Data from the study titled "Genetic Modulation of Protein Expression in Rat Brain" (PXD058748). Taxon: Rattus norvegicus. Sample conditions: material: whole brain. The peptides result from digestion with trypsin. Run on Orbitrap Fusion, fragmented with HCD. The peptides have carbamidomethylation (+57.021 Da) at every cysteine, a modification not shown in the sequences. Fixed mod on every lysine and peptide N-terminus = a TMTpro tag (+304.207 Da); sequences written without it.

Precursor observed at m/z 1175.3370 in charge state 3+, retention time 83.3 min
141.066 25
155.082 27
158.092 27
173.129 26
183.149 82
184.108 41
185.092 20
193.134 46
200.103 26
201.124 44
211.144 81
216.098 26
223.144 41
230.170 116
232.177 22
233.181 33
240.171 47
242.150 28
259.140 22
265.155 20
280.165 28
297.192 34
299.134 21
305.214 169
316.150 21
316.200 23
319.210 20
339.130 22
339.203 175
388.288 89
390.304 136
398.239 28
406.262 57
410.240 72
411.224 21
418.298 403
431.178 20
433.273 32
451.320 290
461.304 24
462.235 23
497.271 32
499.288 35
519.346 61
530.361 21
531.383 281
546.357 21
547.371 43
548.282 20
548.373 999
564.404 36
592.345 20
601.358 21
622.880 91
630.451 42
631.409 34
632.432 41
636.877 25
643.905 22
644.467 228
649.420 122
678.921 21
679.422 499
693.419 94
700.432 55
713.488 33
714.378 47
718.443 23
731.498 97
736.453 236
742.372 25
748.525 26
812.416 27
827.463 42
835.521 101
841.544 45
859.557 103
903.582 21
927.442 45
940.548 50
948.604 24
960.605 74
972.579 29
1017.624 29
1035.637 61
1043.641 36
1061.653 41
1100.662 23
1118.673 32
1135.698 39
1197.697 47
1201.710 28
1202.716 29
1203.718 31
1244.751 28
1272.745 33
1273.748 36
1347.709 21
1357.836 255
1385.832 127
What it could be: {"ILLSQTTGM(ox)AIPLQASSLDDISLVSTPK": "fairly confident"}
Molecular formula: C143[13C]14H269N33[15N]4O50S | Calculated mass: 3522.9716 Da | Error: +5.0 ppm | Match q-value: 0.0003 | Neutral mass: 3522.989 Da
Annotation: 173.129 is LS-CO internal | 183.149 is IP-CO internal | 200.103 is QA internal | 201.124 is LS internal | 211.144 is IP internal | 216.098 is SQ internal | 242.150 is LQ internal | 305.214 is cleaved tag | 316.150 is SLD internal | 339.203 is PLQ internal | 390.304 is a1 | 410.240 is PLQA internal | 418.298 is b1 | 431.178 is SLDD internal | 451.320 is y1 | 497.271 is PLQAS internal | 530.361 is y2-H2O | 531.383 is b2 | 548.373 is y2 | 631.409 is y3-H2O | 644.467 is b3 | 649.420 is y3 | 713.488 is b4-H2O | 718.443 is y4-H2O | 731.498 is b4 | 736.453 is y4 | 835.521 is y5 | 841.544 is b5-H2O | 859.557 is b5 | 948.604 is y6 | 960.605 is b6 | 1017.624 is y7-H2O | 1035.637 is y7 | 1043.641 is b7-H2O | 1061.653 is b7 | 1100.662 is b8-H2O | 1118.673 is b8 | 1201.710 is b9-CH4SO | 1202.716 is b9-CH4SO iso1 | 1203.718 is b9-CH4SO iso2 | 1272.745 is b10-CH4SO | 1273.748 is b10-CH4SO iso1 | 1385.832 is b11-CH4SO